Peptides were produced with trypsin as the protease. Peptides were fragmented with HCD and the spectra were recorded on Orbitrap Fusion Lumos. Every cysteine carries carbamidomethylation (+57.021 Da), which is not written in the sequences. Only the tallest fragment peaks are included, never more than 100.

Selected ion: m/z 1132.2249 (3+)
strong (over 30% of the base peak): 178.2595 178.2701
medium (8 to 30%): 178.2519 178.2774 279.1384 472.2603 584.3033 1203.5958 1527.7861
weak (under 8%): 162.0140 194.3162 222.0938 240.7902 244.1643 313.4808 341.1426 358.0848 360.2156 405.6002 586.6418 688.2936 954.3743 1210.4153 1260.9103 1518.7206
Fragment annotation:
- 244.1643: y_2 +PK
- 584.3033: y_5 +PQD
- 1203.5958: y_10
- 1527.7861: y_13 +PVQ
Candidate: [Gln->pyro-Glu]-QQLQSPFEGQEIPMTGIPVQPVYPYPQDPK, probability 0.60 / anything else, probability 0.40
Precursor neutral mass: 3393.653 Da